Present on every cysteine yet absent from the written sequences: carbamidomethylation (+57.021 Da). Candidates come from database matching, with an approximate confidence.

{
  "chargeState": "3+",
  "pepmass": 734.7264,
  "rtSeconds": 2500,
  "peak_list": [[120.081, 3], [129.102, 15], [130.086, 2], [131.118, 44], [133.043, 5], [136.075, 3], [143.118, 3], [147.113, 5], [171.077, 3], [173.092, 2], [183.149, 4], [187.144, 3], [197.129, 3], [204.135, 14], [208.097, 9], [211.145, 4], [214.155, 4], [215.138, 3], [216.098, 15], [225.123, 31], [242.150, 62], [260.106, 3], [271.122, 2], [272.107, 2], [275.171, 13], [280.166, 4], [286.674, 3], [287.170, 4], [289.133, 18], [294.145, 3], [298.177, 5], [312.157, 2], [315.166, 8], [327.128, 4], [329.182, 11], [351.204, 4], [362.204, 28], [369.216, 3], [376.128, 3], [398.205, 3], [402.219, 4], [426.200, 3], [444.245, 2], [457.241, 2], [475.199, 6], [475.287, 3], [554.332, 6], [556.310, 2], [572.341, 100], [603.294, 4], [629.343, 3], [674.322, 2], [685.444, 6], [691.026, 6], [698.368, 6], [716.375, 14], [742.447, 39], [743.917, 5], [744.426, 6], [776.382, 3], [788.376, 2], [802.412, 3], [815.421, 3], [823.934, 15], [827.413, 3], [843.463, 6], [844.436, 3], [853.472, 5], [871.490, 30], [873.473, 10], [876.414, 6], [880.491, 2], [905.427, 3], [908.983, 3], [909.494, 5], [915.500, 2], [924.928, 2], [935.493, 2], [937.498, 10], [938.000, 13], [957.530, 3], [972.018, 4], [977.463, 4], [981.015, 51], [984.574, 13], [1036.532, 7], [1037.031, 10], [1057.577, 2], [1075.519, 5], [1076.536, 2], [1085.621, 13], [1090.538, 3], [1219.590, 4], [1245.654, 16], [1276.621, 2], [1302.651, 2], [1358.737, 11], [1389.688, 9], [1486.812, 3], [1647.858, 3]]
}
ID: LQSGAVCKLCTLEGLPLSAGK
Estimated probability: 0.99
PTMs: only the fixed ones; Chemical formula: C94H164N26O30S2; Theoretical neutral mass: 2201.1548 Da; Precursor error: +1.2 ppm; Matched intensity: 75%; Neutral mass: 2201.157 Da; Order taken from the database: L1-Q2, G14-L15
Ion assignments: y1-H2O (129.102); y1-NH3 (130.086); C(cam) immonium (133.043); y1 (147.113); y4-NH3²⁺ (173.092); int. LP-CO (183.149); int. TL-CO (187.144); int. TL-H2O (197.129); y2 (204.135); int. LP (211.145); a2 (214.155); int. TL (215.138); int. QS (216.098); b2-NH3 (225.123); b2 (242.150); int. VC (260.106); y3 (275.171); int. PLS-H2O (280.166); y6²⁺ (286.674); int. CK (289.133); int. PLS (298.177); b3-NH3 (312.157); int. SGAV (315.166); b3 (329.182); y4 (362.204); int. PLSA (369.216); int. CKL (402.219); b5 (457.241); y5 (475.287); y6-H2O (554.332); b6 (556.310); y6 (572.341); y8 (742.447); y14²⁺ (743.917); y14²⁺ M+1 (744.426); y15-NH3²⁺ (815.421); y15²⁺ (823.934); b8-NH3 (827.413); b8 (844.436); y9-H2O (853.472); y9 (871.490); y16²⁺ (873.473); y17²⁺ (908.983); y18²⁺ (937.498); y18²⁺ M+1 (938.000); y19²⁺ (981.015); y10 (984.574); y20-NH3²⁺ (1036.532); y20-NH3²⁺ M+1 (1037.031); y11 (1085.621); y12 (1245.654); y13 (1358.737)

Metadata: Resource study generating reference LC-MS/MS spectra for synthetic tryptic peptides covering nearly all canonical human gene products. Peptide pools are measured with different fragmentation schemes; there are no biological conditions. Recorded for this sample: run type: standard. Fragmentation method: HCD. Material: synthetic peptides.